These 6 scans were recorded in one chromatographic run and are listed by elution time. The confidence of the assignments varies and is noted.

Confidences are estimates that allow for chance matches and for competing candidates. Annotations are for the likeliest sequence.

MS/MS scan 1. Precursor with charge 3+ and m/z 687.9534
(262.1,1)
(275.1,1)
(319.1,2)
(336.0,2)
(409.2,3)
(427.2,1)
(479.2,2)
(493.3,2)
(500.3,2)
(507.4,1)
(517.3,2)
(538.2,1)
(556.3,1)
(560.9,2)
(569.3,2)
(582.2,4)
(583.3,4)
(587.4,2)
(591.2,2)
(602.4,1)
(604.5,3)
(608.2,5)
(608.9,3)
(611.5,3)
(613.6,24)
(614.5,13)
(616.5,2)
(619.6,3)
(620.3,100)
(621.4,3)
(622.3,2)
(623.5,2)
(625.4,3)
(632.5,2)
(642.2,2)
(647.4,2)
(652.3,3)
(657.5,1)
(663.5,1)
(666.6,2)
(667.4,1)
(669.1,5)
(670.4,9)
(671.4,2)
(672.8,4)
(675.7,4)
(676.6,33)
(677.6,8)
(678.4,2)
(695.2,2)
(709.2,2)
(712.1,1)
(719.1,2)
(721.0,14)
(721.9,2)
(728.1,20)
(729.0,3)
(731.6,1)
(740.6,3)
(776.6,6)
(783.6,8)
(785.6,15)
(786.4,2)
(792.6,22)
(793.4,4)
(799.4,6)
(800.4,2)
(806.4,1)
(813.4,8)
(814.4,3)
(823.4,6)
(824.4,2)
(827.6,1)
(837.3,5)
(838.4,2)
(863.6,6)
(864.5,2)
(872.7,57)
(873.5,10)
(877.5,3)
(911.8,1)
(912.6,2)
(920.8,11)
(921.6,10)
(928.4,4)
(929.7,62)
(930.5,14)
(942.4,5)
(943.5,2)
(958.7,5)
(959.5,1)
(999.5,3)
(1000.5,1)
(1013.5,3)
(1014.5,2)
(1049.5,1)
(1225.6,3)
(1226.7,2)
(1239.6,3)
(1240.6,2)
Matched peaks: 409.2 is y3; 569.3 is y4; 670.4 is y5; 813.4 is y6; 942.4 is y7; 1013.5 is y8; 1239.6 is y10; 728.1 is y12²⁺; 792.6 is y13²⁺; 872.7 is y14²⁺; 929.7 is y15²⁺; 319.1 is b3; 479.2 is b4; 608.2 is b5; 823.4 is b7; 625.4 is b11²⁺; 652.3 is y5-H2O; 620.3 is y10²⁺ or y15³⁺; 671.4 is y5 iso1; 814.4 is y6 iso1; 824.4 is b7 iso1; 943.5 is y7 iso1; 1014.5 is y8 iso1; 1240.6 is y10 iso1
Rank 1: GFNC[Carbamidomethyl]ESKPEAEE[Methyl]TC[Carbamidomethyl]FDK - 45%; alternatively GFNC[Carbamidomethyl]ESKPEAE[Methyl]ETC[Carbamidomethyl]FDK - 40%; alternatively GFNC[Carbamidomethyl]ESKPE[Methyl]AEETC[Carbamidomethyl]FDK - 5%
The fragments leave the site open.
Organism: Homo sapiens

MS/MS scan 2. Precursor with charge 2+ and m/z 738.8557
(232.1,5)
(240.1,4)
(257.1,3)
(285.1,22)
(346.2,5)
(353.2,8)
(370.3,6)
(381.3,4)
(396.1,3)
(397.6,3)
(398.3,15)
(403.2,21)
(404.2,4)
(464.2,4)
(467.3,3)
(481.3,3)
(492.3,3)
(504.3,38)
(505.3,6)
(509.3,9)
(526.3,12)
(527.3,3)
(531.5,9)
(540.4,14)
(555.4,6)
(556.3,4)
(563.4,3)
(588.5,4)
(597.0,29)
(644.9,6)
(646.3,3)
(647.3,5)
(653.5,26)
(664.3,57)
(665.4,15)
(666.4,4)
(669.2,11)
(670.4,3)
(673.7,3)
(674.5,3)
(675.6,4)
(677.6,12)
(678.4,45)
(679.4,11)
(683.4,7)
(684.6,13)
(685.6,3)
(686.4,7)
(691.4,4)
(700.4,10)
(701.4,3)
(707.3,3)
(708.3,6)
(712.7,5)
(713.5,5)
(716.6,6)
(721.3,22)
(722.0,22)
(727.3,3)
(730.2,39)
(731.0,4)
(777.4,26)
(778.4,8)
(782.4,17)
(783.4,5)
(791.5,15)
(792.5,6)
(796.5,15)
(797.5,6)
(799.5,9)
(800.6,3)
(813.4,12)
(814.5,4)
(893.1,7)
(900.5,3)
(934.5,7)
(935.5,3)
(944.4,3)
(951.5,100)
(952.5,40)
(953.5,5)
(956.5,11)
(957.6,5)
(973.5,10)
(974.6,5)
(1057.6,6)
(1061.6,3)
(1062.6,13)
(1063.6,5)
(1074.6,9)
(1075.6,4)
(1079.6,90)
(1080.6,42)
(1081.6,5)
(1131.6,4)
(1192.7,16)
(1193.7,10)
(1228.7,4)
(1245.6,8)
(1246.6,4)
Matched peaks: 346.2 is y3; 403.2 is y4; 504.3 is y5; 664.3 is y6; 777.4 is y7; 951.5 is y8; 1079.6 is y9; 540.4 is y9²⁺; 1192.7 is y10; 597.0 is y10²⁺; 653.5 is y11²⁺; 285.1 is b3; 398.3 is b4; 526.3 is b5; 700.4 is b6; 813.4 is b7; 973.5 is b8; 1074.6 is b9; 1131.6 is b10; 1245.6 is b11; 646.3 is y6-H2O; 647.3 is y6-NH3; 934.5 is y8-NH3; 1061.6 is y9-H2O; 1062.6 is y9-NH3; 531.5 is y9-H2O²⁺; 381.3 is b4-NH3; 509.3 is b5-NH3; 683.4 is b6-NH3; 796.5 is b7-NH3; 956.5 is b8-NH3; 1057.6 is b9-NH3; 370.3 is a4; 730.2 is parent-H2O²⁺; 404.2 is y4 iso1; 505.3 is y5 iso1; 527.3 is b5 iso1; 665.4 is y6 iso1; 701.4 is b6 iso1; 778.4 is y7 iso1; 797.5 is b7-NH3 iso1; 814.5 is b7 iso1; 935.5 is y8-NH3 iso1; 952.5 is y8 iso1; 957.6 is b8-NH3 iso1; 974.6 is b8 iso1; 1063.6 is y9-NH3 iso1; 1075.6 is b9 iso1; 1080.6 is y9 iso1; 1193.7 is y10 iso1; 1246.6 is b11 iso1
Rank 1: GNLLQC[Propionamide]IC[Carbamidomethyl]TGNGR - 90%
Precursor mass error: -0.3 ppm
Matched intensity: 71%
Organism: Homo sapiens
Order not fixed by the main ion series: G1-N2, G12-R13

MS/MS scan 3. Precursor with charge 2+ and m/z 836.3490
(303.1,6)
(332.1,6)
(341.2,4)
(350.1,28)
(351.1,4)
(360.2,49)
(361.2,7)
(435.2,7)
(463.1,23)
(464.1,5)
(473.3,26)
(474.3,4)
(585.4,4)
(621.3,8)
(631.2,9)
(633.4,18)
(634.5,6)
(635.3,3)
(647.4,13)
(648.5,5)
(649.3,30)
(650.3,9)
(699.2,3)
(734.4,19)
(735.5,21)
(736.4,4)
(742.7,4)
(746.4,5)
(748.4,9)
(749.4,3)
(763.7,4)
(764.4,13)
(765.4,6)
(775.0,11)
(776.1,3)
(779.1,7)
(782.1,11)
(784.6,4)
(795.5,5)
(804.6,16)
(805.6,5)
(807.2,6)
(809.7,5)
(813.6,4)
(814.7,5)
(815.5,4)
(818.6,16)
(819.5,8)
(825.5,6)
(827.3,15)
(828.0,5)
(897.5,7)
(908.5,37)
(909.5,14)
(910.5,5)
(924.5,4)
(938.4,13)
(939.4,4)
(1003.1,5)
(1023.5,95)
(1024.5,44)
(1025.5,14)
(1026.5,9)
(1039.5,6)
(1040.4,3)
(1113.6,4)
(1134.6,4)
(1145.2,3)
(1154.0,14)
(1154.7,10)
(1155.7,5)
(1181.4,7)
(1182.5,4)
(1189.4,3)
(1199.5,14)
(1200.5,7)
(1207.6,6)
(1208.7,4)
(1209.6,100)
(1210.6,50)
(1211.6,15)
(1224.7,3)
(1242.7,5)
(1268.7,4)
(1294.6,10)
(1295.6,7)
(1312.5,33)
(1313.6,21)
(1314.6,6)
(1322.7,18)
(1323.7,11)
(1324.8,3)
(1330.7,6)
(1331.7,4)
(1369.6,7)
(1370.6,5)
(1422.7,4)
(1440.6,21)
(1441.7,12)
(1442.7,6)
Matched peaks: 303.1 is y3; 360.2 is y4; 473.3 is y5; 633.4 is y6; 734.4 is y7; 908.5 is y8; 1023.5 is y9; 1209.6 is y10; 1322.7 is y11; 735.5 is y12²⁺; 350.1 is b3; 463.1 is b4; 649.3 is b5; 764.4 is b6; 938.4 is b7; 1039.5 is b8; 1199.5 is b9; 1312.5 is b10; 1369.6 is b11; 1440.6 is b12; 332.1 is b3-H2O; 631.2 is b5-H2O; 746.4 is b6-H2O; 1181.4 is b9-H2O; 1294.6 is b10-H2O; 1422.7 is b12-H2O; 435.2 is a4; 621.3 is a5; 827.3 is parent-H2O²⁺; 351.1 is b3 iso1; 361.2 is y4 iso1; 464.1 is b4 iso1; 474.3 is y5 iso1; 634.5 is y6 iso1; 650.3 is b5 iso1; 765.4 is b6 iso1; 909.5 is y8 iso1; 939.4 is b7 iso1; 1024.5 is y9 iso1; 1040.4 is b8 iso1; 1182.5 is b9-H2O iso1; 1200.5 is b9 iso1; 1210.6 is y10 iso1; 1295.6 is b10-H2O iso1; 1313.6 is b10 iso1; 1323.7 is y11 iso1; 1370.6 is b11 iso1; 1441.7 is b12 iso1
Rank 1: DSM[Oxidation]IWDC[Propionamide]TC[Carbamidomethyl]IGAGR - 90%
Precursor mass error: -1.0 ppm
Matched intensity: 73%
Organism: Homo sapiens
Order not fixed by the main ion series: D1-S2, G13-R14

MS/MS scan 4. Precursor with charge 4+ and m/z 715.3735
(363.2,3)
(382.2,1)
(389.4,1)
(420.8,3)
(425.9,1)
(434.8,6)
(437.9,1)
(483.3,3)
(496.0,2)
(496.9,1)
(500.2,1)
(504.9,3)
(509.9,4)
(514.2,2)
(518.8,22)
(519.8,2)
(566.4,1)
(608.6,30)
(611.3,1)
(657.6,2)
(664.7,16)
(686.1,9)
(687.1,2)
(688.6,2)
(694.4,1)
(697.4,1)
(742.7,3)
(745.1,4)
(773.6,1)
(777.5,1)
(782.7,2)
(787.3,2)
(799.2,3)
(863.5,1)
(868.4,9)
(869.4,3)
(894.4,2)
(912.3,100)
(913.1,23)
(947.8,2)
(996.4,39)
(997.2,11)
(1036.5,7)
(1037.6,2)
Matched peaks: 657.6 is y12²⁺; 686.1 is y13²⁺; 742.7 is y14²⁺; 799.2 is y15²⁺; 912.3 is y17²⁺; 608.6 is y17³⁺; 996.4 is y19²⁺; 664.7 is y19³⁺; 782.7 is y22³⁺; 514.2 is b4; 868.4 is b7; 434.8 is b7²⁺; 483.3 is b8²⁺; 1036.5 is b9; 518.8 is b9²⁺; 688.6 is b12²⁺; 745.1 is b13²⁺; 869.4 is b7 iso1; 1037.6 is b9 iso1
Rank 1: THTC[Propionamide]PPC[Carbamidomethyl]PAPELLGGPSVFLFPPKPK - 35%; alternatively something else - 65%

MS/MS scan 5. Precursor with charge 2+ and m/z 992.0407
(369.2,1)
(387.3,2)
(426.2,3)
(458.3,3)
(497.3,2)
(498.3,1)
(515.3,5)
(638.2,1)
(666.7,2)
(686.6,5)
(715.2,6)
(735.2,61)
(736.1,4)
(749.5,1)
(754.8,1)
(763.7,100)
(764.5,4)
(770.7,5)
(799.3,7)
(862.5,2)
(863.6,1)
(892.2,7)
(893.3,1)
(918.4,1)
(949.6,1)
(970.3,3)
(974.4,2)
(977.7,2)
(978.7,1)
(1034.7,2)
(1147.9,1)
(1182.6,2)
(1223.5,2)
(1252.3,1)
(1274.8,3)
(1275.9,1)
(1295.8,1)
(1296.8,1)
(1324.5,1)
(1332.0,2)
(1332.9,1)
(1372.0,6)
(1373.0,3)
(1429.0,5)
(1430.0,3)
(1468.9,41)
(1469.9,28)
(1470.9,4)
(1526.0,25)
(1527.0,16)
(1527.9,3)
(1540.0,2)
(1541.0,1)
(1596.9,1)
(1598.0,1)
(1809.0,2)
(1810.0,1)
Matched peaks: 1274.8 is y11; 1372.0 is y12; 686.6 is y12²⁺; 1468.9 is y13; 735.2 is y13²⁺; 1540.0 is y14; 770.7 is y14²⁺; 515.3 is b4; 1596.9 is b14; 426.2 is b3-H2O; 1275.9 is y11 iso1; 1373.0 is y12 iso1; 1469.9 is y13 iso1; 1541.0 is y14 iso1; 1598.0 is b14 iso1
Rank 1: [Carbamidomethyl]-VTWAPPPSIDLTNFLVR - 75%; alternatively something else - 25%

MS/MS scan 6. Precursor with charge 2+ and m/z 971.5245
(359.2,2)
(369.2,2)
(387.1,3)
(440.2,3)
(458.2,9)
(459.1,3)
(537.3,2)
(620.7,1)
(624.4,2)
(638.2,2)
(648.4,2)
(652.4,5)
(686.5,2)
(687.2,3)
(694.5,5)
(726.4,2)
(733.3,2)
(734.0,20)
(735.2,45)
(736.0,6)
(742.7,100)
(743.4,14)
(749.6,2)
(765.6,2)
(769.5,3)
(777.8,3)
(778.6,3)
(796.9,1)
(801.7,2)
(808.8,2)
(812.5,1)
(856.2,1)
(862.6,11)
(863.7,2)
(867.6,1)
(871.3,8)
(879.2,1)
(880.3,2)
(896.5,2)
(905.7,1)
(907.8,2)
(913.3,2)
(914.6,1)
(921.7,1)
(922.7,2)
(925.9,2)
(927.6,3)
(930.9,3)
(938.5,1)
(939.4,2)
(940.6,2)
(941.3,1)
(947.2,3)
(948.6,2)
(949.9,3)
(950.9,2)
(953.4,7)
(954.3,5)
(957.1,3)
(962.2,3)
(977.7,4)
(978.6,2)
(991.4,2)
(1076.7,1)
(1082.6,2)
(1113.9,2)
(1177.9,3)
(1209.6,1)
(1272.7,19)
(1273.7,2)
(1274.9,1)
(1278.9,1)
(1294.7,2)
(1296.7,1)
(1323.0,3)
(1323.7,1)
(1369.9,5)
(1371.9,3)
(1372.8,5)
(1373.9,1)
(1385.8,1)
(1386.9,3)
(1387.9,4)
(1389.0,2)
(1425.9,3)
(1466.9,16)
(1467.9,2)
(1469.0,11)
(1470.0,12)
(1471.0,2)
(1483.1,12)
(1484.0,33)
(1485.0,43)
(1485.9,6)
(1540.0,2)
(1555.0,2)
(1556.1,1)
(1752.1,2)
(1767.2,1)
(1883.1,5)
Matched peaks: 749.6 is y6; 862.6 is y7; 977.7 is y8; 1177.9 is y10; 1387.9 is y12; 694.5 is y12²⁺; 1485.0 is y13; 742.7 is y13²⁺; 652.4 is b6; 765.6 is b7; 1294.7 is b12; 1272.7 is y11-H2O; 1369.9 is y12-H2O; 1466.9 is y13-H2O; 734.0 is y13-H2O²⁺; 440.2 is b4-H2O; 537.3 is b5-H2O; 863.7 is y7 iso1; 978.6 is y8 iso1; 1273.7 is y11-H2O iso1; 1389.0 is y12 iso1; 1485.9 is y13 iso1
Rank 1: VTWAPPP[Oxidation]SIDLTNFLVR - 60%; alternatively VTWAPP[Oxidation]PSIDLTNFLVR - 10%; alternatively something else - 30%
The fragments leave the site open.

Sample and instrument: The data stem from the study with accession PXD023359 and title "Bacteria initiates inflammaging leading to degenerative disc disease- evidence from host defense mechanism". Derived from Homo sapiens. Experimental condition: clinical group: degenerated disc. Digest: trypsin. Fragmentation by CID; spectra measured on LTQ Orbitrap Velos. Expect fragment mass errors of up to 0.5 m/z.